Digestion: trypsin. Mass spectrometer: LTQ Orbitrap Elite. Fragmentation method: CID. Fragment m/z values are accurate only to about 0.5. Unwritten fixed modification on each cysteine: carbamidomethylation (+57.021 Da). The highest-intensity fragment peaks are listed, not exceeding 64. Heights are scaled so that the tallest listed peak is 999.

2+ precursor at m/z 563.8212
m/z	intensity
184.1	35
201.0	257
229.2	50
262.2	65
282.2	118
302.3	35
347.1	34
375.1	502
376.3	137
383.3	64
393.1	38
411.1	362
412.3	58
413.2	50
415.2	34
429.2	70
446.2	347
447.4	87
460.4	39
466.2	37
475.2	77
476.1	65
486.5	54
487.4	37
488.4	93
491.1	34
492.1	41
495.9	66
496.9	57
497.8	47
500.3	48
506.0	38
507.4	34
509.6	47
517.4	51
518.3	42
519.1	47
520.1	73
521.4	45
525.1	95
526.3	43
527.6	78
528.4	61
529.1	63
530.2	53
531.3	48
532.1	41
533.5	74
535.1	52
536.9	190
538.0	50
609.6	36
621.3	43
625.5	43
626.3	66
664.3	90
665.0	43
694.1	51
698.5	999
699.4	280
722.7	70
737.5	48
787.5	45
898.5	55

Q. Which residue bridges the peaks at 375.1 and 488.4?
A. The two peaks differ by 113.3; this matches leucine or isoleucine (L/I), residue mass 113.1.

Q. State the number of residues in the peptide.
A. 10 amino acid residues.

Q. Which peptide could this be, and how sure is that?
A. EVAEPLLDLK
Assignment confidence: 0.98

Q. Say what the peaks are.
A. [(698.5, "y6+"), (375.1, "y3+"), (411.1, "b4-H2O+"), (699.4, "y6+ M+1"), (201.0, "a2+"), (376.3, "y3+ M+1"), (282.2, "b3-H2O+"), (488.4, "y4+"), (429.2, "b4+"), (412.3, "b4-H2O+ M+1"), (898.5, "y8+"), (229.2, "b2+"), (621.3, "b6-H2O+")]